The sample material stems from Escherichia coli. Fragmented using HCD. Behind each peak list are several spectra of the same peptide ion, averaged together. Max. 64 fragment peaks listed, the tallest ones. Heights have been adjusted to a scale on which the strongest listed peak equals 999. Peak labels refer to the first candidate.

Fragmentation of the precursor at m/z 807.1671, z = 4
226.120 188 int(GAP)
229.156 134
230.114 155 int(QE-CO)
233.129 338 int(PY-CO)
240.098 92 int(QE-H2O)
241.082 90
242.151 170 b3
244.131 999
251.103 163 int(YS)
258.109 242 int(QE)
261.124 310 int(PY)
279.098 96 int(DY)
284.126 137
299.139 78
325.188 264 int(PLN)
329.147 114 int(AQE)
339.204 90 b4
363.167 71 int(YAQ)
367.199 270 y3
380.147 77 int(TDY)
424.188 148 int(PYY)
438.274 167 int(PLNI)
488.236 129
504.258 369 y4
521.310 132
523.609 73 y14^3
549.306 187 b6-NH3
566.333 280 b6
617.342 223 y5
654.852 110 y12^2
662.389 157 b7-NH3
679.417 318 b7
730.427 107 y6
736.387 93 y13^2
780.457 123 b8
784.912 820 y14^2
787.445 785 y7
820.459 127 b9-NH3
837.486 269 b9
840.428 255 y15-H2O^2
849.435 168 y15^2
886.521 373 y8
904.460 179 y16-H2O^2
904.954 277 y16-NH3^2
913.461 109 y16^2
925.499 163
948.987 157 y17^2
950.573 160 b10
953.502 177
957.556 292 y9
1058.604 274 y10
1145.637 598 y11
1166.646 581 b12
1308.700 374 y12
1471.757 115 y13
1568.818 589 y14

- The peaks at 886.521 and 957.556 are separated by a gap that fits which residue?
  Gap: 71.035 | Match: alanine (A) | Residue mass: 71.037

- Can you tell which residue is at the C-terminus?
  K, that is, lysine.

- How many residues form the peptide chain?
  Length: 30 residues.

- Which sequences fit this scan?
  1. IGAPLNITGLTDYAQEPYYSTAVGLLHYGK [firm]

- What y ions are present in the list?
  y3, y4, y5, y6, y7, y8, y9, y10, y11, y12, y13, y14, y15, y16 and y17.